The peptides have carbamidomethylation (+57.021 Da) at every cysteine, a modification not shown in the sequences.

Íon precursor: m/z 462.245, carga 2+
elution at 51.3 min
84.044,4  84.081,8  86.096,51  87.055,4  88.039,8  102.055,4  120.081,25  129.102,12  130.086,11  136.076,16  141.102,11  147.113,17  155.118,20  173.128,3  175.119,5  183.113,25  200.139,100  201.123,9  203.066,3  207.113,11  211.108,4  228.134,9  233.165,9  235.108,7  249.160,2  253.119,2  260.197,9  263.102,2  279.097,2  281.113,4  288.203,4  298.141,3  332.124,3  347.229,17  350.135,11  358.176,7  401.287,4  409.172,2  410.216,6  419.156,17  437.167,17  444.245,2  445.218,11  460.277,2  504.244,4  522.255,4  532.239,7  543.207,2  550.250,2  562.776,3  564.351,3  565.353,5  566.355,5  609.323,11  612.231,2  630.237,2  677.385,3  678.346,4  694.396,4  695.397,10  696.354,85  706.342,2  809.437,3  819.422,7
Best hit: NISFDSIK
Confidence: high
Competing matches: none found
Monoisotopic mass: 922.4760 Da | Explained intensity: 71% | Bond coverage: 6 of 7 | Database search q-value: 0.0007 | Protein: Protein-S-isoprenylcysteine O-methyltransferase (KIW84_044580, A0A9D4XKX7) | Position in protein: 104-111 | Taxon: Pisum sativum | Neutral mass: 922.475 Da | Order taken from the database: F4-D5
Ions assigned:
200.139,a2
696.354,y6
86.096,Imm-L/I
120.081,Imm-F
183.113,int. IS-18
347.229,y3
147.113,y1
437.167,int. SFDS
129.102,y1-18
350.135,int. SFD
609.323,y5
130.086,y1-17
207.113,int. SF-28
201.123,int. IS
260.197,y2
228.134,b2
88.039,Imm-D
84.081,Imm-K-17
235.108,int. SF
678.346,y6-18
211.108,b2-17
87.055,a1
173.128,int. IS-28
332.124,int. SFD-18
809.437,y7
298.141,b3-17
203.066,int. DS
444.245,y4-18
263.102,int. FD

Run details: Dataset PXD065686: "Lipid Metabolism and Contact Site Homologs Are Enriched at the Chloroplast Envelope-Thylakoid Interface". Organism(s): Lathyrus oleraceus. Digestion of the proteins employed trypsin. Data acquired on Orbitrap Eclipse.